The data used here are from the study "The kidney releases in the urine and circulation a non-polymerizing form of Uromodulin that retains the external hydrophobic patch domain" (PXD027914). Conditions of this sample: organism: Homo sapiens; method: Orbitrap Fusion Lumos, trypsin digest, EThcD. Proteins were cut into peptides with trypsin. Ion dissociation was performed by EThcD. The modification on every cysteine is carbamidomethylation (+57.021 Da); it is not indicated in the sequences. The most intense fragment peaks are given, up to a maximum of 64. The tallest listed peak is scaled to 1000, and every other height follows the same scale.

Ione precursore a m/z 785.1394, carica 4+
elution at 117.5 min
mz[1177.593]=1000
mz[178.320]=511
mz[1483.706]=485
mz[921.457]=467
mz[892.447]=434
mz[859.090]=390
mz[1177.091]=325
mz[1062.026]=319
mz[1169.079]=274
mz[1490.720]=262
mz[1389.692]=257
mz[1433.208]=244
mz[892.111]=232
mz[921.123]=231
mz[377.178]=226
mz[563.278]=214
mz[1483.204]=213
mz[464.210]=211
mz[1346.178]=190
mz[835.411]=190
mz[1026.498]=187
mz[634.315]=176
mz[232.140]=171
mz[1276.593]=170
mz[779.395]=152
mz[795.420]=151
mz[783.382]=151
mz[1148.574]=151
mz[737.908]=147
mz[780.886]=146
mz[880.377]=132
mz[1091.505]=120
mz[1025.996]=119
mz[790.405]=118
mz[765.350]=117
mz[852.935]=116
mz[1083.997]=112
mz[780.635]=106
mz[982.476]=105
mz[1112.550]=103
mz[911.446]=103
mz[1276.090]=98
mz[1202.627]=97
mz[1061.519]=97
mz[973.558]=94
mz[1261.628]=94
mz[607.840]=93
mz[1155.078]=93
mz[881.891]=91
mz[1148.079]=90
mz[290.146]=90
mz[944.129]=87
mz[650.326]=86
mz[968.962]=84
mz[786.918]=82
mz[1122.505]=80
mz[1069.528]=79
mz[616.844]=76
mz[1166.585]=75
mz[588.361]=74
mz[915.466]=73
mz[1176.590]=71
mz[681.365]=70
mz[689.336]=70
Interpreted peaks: y2 290.146; y3 377.178; y4 464.210; y5 563.278; c5 588.361; y6 634.315; precursor-H2O^4 780.635; precursor-NH3^4 780.886; b22^3 783.382; y8 790.405; b24^3 835.411; b25^3 859.090; b26^3 892.111; b26^3 13C 892.447; z17^2 911.446; c17^2 915.466; b27^3 921.123; b27^3 13C 921.457; z18^2 968.962; c9 973.558; y21^2 1091.505; c12 1202.627; z25^2 1276.090; z25^2 13C 1276.593; c26^2 1346.178; c27^2 1389.692; c28^2 1433.208; z29^2 1483.204; z29^2 13C 1483.706; c29^2 1490.720
First choice: RFPAVNASIDGGDIVYHGYSDIGVAVSSDR (fairly high)
Modified residues: none | Elemental formula: C137H209N39O46 | Calculated mass: 3136.5214 Da | Backbone bonds with an ion: 13 of 29 | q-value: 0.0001 | Observed mass: 3136.528 Da | Order not shown by the fragments: F2-V5, N6-I9, D10-G12, I14-H17, G18-I22, G23-V24